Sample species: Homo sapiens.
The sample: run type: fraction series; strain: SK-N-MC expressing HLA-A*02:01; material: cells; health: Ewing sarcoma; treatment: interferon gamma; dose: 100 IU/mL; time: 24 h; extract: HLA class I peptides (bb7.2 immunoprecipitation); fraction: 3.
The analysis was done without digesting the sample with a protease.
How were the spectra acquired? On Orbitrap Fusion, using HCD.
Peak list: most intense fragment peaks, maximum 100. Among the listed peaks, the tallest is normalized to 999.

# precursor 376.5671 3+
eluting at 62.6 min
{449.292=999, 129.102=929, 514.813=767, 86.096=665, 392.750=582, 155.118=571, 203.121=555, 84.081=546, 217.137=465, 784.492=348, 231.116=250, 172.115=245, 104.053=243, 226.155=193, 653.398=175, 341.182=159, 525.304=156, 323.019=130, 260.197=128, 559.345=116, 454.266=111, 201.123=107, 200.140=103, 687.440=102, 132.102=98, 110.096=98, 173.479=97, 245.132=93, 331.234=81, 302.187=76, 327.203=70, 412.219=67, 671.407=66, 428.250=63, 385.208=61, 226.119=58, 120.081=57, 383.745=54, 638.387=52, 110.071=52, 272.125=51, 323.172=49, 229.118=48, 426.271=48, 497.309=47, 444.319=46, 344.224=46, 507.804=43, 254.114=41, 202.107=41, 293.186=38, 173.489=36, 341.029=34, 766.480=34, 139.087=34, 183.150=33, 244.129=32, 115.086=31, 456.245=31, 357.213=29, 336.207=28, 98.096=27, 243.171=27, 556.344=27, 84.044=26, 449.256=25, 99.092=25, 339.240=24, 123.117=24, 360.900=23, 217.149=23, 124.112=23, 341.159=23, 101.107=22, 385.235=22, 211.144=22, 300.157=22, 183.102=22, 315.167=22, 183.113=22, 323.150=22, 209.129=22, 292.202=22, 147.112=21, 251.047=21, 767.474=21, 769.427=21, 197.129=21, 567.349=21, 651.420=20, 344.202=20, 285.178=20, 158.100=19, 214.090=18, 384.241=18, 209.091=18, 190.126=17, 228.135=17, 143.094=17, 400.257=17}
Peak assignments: 84.081: K-NH3 immonium, 86.096: L/I immonium, 101.107: K immonium, 104.053: M immonium, 132.102: y_1, 183.150: int LP-CO, 200.140: int AK, 201.123: int DI-CO, 203.121: a_2, 211.144: int LP, 217.137: int ML-CO, 226.155: int PK, 229.118: int DI, 231.116: b_2, 243.171: y_2-NH3, 244.129: int KD, 245.132: int ML, 260.197: y_2, 285.178: b_5 2+, 300.157: int DIA, 331.234: y_3, 339.240: int LPK, 341.182: int PKD, 344.202: b_3, 344.224: y_6 2+, 357.213: int KDI, 383.745: y_7-H2O 2+, 384.241: y_7-NH3 2+, 392.750: y_7 2+, 428.250: int KDIA, 444.319: y_4, 449.292: y_8 2+, 454.266: int LPKD, 514.813: y_9 2+, 525.304: int PKDIA, 559.345: y_5, 653.398: int PKDIAK, 687.440: y_6, 766.480: y_7-H2O, 767.474: y_7-NH3, 784.492: y_7
Interpretation: VMLPKDIAKL
Estimated confidence: confident, 99%
PTMs: none; Elemental formula: C52H94N12O13S; Monoisotopic mass: 1126.6784 Da; Observed mass: 1126.679 Da